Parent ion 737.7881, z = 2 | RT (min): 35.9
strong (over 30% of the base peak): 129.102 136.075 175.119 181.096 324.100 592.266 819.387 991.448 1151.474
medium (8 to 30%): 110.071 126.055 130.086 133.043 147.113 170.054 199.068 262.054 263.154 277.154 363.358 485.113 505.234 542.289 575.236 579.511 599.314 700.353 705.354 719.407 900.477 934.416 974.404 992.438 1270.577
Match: YC[Carbamidomethyl]C[Carbamidomethyl]GDNLSNTDR (prob. 99%)
Mods: carbamidomethylation on C2 and carbamidomethylation on C3; Formula: C56H87N19O24S2; Calculated monoisotopic mass: 1473.5613 Da; Precursor mass error: +0.3 ppm; Bonds covered: 8 of 11; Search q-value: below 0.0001; Protein match: Uncharacterized protein C6orf106,Uncharacterized protein C6orf106 homolog (MEDL_38947, A0A8S3T9S9); Taxon: Mytilus edulis; Precursor neutral mass: 1473.562 Da
Explained peaks:
ion	m/z
C(cam) immonium	133.04
Y immonium	136.08
y1	175.12
b2	324.10
y4	505.23
y5-NH3	575.24
y5	592.27
y6	705.35
y7	819.39
y8	934.42
y9-NH3	974.40
y9	991.45
y10	1151.47

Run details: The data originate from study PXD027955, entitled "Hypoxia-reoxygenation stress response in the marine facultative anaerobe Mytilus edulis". The sample analysed here came from Mytilus edulis. The sample: material: digestive gland mitochondria; extract: phosphoprotein enrichment; treatment: hypoxia-reoxygenation (10 min anoxia, 15 min reoxygenation). Digest: trypsin. Tandem mass spectra were obtained on Q Exactive.